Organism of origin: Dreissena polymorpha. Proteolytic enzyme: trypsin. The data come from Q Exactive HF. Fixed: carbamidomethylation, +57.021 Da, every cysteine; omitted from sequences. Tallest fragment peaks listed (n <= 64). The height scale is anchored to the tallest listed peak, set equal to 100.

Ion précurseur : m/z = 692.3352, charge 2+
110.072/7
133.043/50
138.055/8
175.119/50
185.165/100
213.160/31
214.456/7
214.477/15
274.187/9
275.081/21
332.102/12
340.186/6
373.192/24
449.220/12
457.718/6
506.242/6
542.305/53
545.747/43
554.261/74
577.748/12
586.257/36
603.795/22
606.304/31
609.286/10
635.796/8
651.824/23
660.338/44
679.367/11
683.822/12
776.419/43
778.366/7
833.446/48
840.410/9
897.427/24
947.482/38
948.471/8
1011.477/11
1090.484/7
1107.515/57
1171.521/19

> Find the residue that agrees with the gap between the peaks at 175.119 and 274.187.
Between the peaks lies a gap of 99.068, matching valine (V), for which the residue mass is 99.068.

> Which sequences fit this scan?
* LVCNGPHGM[+15.9949]QVR: confident, 99%

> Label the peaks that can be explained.
175.119 = y1 +R | 274.187 = y2 +V | 606.304 = y5 +GM[+15.9949]Q | 840.410 = y7 +PH | 897.427 = y8 +G | 449.220 = y8^2 | 1011.477 = y9 +N | 506.242 = y9^2 | 1171.521 = y10 +C | 586.257 = y10^2 | 635.796 = y11^2 +V | 213.160 = b2 +LV | 373.192 = b3 +C | 778.366 = b7 | 542.305 = y5-64 | 679.367 = y6-64 | 776.419 = y7-64 | 947.482 = y9-64 | 1107.515 = y10-64 | 554.261 = y10-64^2 | 577.748 = y10-17^2 | 603.795 = y11-64^2 | 185.165 = a2 | 660.338 = prec-64^2 | 683.822 = prec-17^2 | 275.081 = internal-CN | 332.102 = internal-CNG | 110.072 = immonium H | 133.043 = immonium C(cam)